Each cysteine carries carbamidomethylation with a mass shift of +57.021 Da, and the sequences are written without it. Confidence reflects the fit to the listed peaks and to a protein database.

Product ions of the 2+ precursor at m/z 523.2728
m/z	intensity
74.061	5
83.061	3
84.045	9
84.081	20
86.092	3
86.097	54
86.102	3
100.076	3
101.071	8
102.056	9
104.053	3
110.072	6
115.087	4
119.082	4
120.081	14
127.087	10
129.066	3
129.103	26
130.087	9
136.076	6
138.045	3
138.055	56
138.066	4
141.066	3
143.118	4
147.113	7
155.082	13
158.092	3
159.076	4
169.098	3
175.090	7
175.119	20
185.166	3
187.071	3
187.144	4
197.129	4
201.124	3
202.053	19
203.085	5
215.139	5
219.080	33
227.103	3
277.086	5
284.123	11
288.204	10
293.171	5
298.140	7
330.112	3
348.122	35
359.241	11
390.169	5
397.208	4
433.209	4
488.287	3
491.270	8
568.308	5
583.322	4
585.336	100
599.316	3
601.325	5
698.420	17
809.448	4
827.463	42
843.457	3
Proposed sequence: AM(ox)EIPEAIR 0.99
Elemental formula: C44H76N12O15S; Monoisotopic mass: 1044.5274 Da; Intensity explained: 59%; Bond coverage: 7 of 8; Taxon: Anaerostipes caccae; Residues the ladder does not order: A1-M2
Marked peaks: 585.336 = y_5, 86.097 = immonium L/I, 827.463 = y_7, 348.122 = b_3, 219.080 = b_2, 175.119 = y_1, 698.420 = y_6, 155.082 = b_2-CH4SO, 359.241 = y_3, 284.123 = b_3-CH4SO, 288.204 = y_2, 84.045 = immonium E-H2O, 102.056 = immonium E, 491.270 = p-CH4SO^2+, 298.140 = internal-PEA, 568.308 = y_5-NH3, 277.086 = internal-M(ox)E, 293.171 = y_5^2+, 390.169 = internal-M(ox)EI, 809.448 = y_7-H2O, 397.208 = b_4-CH4SO, 488.287 = y_4, 227.103 = internal-PE, 104.053 = immonium M, 330.112 = b_3-H2O, 158.092 = y_1-NH3

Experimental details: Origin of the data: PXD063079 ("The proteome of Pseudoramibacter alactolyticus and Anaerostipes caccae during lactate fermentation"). The study's record names Anaerostipes caccae and Pseudoramibacter alactolyticus. Conditions of this sample: material: cells; time: mid-exponential phase. enzyme=trypsin. Instrument: Q Exactive; fragmentation: HCD.